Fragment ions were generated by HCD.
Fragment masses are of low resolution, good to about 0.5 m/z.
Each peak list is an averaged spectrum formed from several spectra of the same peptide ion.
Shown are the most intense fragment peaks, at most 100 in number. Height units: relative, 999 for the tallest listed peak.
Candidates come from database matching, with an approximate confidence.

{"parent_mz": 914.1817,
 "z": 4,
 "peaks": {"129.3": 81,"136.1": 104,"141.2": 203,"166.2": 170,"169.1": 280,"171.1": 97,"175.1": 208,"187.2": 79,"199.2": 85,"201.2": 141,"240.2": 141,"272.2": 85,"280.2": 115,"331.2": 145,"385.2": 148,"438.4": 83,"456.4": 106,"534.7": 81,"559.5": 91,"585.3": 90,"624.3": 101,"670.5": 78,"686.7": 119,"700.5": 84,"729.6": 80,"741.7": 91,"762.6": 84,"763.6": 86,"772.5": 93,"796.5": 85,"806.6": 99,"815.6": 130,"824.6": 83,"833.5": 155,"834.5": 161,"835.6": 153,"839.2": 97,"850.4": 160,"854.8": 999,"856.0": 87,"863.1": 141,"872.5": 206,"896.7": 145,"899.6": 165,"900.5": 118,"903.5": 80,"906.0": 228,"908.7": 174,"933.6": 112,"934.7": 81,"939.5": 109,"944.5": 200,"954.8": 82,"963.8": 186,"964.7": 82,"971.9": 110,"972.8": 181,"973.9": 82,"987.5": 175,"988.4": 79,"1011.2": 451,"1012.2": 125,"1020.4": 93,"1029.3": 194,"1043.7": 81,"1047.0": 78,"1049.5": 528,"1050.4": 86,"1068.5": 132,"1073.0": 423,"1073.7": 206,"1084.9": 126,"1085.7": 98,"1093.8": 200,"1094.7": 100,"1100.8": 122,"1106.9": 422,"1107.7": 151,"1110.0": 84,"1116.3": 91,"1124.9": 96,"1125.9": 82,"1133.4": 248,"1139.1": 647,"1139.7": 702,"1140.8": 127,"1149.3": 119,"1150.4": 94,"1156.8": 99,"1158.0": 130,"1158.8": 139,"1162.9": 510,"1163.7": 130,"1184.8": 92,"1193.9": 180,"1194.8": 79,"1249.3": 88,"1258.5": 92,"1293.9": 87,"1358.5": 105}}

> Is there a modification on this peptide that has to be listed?
No.

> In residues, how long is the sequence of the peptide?
It contains 33 residues.

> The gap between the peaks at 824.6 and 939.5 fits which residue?
Difference 114.9, in line with aspartate (D) (residue mass 115.0).

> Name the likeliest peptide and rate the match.
APAPTADAEDEAEAEELQSVEELEREVADLDRR
P(correct): 0.99

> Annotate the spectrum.
141.2  a2
169.1  b2
175.1  y1
240.2  b3
331.2  y2
438.4  b5
559.5  y4
624.3  b7
670.5  b14^2
686.7  y17^3 or y11^2
729.6  y18^3
824.6  b9
856.0  b17^2
908.7  y15^2
939.5  b10
972.8  y16^2
1011.2  y26^3
1029.3  y17^2
1049.5  y27^3
1068.5  b11
1073.0  y28^3
1093.8  y18^2
1106.9  y29^3
1139.1  y30^3
1139.7  b12
1140.8  b12 iso1
1162.9  y31^3
1193.9  y20^2
1258.5  y21^2 or y10
1293.9  y22^2
1358.5  y23^2

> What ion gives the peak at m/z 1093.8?
Assignment for m/z 1093.8: y18^2, i.e. the last 18 residues (ELQSVEELEREVADLDRR), charge 2+.